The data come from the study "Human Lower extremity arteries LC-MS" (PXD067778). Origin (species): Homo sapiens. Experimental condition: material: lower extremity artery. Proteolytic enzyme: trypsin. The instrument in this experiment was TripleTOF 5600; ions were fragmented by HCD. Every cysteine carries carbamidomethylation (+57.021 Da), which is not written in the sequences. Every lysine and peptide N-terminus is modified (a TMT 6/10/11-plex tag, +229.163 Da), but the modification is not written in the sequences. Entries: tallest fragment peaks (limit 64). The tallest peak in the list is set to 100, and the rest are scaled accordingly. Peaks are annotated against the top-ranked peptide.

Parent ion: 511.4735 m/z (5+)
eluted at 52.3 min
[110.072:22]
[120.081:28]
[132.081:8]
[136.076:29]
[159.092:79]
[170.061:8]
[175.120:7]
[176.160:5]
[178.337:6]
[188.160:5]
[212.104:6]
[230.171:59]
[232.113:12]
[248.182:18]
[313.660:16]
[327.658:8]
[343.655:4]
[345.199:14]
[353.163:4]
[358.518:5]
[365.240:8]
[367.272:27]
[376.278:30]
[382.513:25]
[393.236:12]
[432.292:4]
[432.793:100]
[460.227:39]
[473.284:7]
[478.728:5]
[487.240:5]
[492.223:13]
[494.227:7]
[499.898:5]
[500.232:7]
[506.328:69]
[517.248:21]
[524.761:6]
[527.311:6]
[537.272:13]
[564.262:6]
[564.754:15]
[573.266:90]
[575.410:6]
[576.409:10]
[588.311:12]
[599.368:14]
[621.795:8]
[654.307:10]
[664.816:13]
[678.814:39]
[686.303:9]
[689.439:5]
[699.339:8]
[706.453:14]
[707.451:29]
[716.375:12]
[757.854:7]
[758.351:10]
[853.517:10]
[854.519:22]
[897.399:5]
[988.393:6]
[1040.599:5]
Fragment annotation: [(432.793, "y3(2+)"), (573.266, "b8(2+)"), (159.092, "Imm-W"), (506.328, "y4(2+)"), (230.171, "cleaved tag"), (460.227, "b2"), (678.814, "b10(2+)"), (376.278, "y1"), (136.076, "Imm-Y"), (120.081, "Imm-F"), (367.272, "y2(2+)"), (382.513, "b8(3+)"), (110.072, "Imm-H"), (517.248, "b3"), (564.754, "b8-17(2+)"), (345.199, "b1"), (599.368, "y5(2+)"), (492.223, "internal YRGD"), (654.307, "b4"), (621.795, "b9(2+)"), (327.658, "b4(2+)"), (212.104, "internal PN"), (564.262, "b8-18(2+)"), (478.728, "b6-17(2+)"), (487.240, "b6(2+)")]
ID: N[+0.9840]DGHYRGDPNWFMKK 99%
Modified residues: deamidation on N1
Elemental formula: C107[13C]12H176N27[15N]3O30S
Calculated mass: 2552.3203 Da
Intensity explained: 68%
Backbone bonds with an ion: 12 of 14
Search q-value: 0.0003
Source protein: Transgelin (TAGLN, Q01995)
Protein's organism: Homo sapiens
Residues the ladder does not order: Y5-R6, G7-D8